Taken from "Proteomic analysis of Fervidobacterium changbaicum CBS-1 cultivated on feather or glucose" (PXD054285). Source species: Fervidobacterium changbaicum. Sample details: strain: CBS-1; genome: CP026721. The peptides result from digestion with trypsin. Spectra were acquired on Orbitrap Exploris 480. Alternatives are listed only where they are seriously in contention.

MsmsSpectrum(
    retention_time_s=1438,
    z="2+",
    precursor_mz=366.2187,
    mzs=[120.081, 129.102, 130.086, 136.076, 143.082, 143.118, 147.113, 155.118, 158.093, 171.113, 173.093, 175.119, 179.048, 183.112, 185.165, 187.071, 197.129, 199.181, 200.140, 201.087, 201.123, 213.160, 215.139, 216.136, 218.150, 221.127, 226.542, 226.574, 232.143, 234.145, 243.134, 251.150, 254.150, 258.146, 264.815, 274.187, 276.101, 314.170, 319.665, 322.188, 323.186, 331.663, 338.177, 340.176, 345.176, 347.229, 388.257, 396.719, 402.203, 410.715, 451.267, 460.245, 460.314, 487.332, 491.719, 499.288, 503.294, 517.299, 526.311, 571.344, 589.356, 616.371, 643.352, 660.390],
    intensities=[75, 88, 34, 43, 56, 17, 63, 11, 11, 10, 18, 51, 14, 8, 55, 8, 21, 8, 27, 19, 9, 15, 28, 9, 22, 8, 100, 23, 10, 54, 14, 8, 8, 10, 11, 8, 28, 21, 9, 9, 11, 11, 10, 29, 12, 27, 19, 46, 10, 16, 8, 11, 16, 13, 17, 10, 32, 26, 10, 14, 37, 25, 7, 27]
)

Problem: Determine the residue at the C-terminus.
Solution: Lysine, symbol K.

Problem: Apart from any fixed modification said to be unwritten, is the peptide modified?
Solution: No modifications to list.

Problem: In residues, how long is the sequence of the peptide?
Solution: Peptide length = 7 residues.

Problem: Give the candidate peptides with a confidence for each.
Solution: AAELLSK 0.95

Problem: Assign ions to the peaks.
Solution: 147.113 (y1), 234.145 (y2), 347.229 (y3), 460.314 (y4), 589.356 (y5), 660.390 (y6), 143.082 (b2), 129.102 (y1-H2O), 130.086 (y1-NH3), 216.136 (y2-H2O), 571.344 (y5-H2O), 322.188 (y6-NH3++), 314.170 (internal-AEL)

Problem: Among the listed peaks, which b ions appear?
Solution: b2.

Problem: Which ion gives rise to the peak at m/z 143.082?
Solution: The identity of the m/z 143.082 peak is b2: the first 2 residues (AA), charge 1+.

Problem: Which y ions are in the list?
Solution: y1, y2, y3, y4, y5 and y6.